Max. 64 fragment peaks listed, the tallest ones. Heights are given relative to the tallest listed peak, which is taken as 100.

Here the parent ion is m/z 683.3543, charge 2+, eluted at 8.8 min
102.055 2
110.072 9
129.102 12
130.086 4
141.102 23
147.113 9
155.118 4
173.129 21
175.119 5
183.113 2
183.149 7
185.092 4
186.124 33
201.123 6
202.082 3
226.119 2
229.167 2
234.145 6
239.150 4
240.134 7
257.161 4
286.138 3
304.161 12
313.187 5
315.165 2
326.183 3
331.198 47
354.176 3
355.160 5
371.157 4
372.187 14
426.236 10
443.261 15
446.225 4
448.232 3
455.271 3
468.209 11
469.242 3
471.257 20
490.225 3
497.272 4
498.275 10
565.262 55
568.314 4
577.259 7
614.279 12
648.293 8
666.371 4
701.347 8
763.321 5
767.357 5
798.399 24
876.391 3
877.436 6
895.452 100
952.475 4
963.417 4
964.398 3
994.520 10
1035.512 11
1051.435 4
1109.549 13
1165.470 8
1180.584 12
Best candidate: [Carbamidomethyl]-KADVPPPSADPSK 75%; or K[Carbamidomethyl]ADVPPPSADPSK 15%
The peaks do not settle the modification site.
Precursor neutral mass: 1364.694 Da
Matched peaks under the best match: 147.113: y1; 234.145: y2; 331.198: y3; 446.225: y4; 701.347: y7; 798.399: y8; 895.452: y9; 448.232: y9++; 994.520: y10; 1109.549: y11; 1180.584: y12; 186.124: b1; 257.161: b2; 372.187: b3; 471.257: b4; 568.314: b5; 1035.512: b10; 129.102: y1-H2O; 130.086: y1-NH3; 313.187: y3-H2O; 877.436: y9-H2O; 239.150: b2-H2O; 240.134: b2-NH3; 354.176: b3-H2O; 355.160: b3-NH3; 229.167: a2; 443.261: a4; 185.092: internal PS; 286.138: internal ADV; 371.157: internal PSAD; 468.209: internal PPSAD; 565.262: internal PPPSAD

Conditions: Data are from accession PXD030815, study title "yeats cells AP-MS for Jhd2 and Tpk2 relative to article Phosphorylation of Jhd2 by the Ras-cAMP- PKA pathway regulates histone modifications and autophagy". The sample under study is from Saccharomyces cerevisiae. The study asks how glucose availability, via the Ras-cAMP-PKA pathway, regulates histone H3K4 trimethylation through phosphorylation of the demethylase Jhd2 by the PKA subunit Tpk2. Affinity purification-mass spectrometry of tagged Jhd2 and Tpk2 from yeast was used to find interacting proteins and to map Jhd2 phosphorylation sites (S321, S340). Experimental condition: material: affinity-purified protein complexes from cell lysate; medium: YPD rich medium; time: grown to OD600 1.0; extract: anti-FLAG or IgG bead affinity purification, on-bead trypsin digest. Protease for the digest: trypsin. These are HCD spectra acquired on Q Exactive HF.